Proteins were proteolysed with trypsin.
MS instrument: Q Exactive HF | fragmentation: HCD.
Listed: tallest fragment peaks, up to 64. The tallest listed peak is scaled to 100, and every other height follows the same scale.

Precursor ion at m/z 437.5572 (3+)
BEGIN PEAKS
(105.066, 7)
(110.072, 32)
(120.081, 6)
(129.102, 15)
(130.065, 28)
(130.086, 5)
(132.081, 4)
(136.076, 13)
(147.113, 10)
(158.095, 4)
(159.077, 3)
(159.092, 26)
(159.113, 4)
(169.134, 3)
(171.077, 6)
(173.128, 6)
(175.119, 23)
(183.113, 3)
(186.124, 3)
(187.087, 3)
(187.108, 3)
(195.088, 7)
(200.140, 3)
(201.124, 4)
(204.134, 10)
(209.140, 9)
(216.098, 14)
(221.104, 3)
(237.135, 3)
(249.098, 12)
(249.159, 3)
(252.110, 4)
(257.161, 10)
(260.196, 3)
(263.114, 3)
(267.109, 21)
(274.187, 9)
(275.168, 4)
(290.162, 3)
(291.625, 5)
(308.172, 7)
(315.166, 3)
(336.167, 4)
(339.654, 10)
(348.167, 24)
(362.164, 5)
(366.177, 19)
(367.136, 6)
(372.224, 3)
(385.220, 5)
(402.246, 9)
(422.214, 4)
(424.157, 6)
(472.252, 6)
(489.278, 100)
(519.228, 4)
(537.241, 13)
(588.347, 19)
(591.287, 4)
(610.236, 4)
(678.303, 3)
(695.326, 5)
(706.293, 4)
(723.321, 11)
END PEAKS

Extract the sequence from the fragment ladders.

Precursor record: m/z 437.5572 | charge 3+ | neutral mass 1309.650 Da.

Starting from water plus a proton (19.018), the y series reads from the C-terminus:
y1 175.119: +156.101 = R
y2 274.187: +99.068 = V
y3 402.246: +128.059 = Q
y4 489.278: +87.032 = S
y5 588.347: +99.069 = V
Remaining mass between the last y ion and MH+: 722.31 = a gap, left open

b-ion series, N-terminus onward, starting at 1.007 (a proton):
b(n) 308.172: +307.165 = a gap, left open
b(n) 422.214: +114.042 = N
b(n) 537.241: +115.027 = D
b(n) 723.321: +186.080 = W

So far the sequence reads [307.165 Da]NDWVSQVR, with masses in place of the unread parts.

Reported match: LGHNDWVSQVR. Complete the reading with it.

The gap of 307.165 is LGH, calculated 307.164.
The whole peptide comes to 1309.653 Da, against 1309.650 measured.

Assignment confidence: 99%
Interpreted peaks: [(175.12, "y1"), (274.19, "y2"), (402.25, "y3"), (489.28, "y4"), (588.35, "y5"), (308.17, "b3"), (422.21, "b4"), (537.24, "b5"), (723.32, "b6"), (362.16, "b6 2+"), (257.16, "y2-NH3"), (385.22, "y3-NH3"), (472.25, "y4-NH3"), (290.16, "b3-H2O"), (519.23, "b5-H2O"), (706.29, "b6-NH3"), (695.33, "a6"), (159.11, "int. VS-CO"), (187.11, "int. VS"), (195.09, "int. GH"), (216.10, "int. SQ"), (252.11, "int. HN"), (315.17, "int. VSQ"), (367.14, "int. HND"), (424.16, "int. GHND"), (110.07, "immonium H"), (159.09, "immonium W")]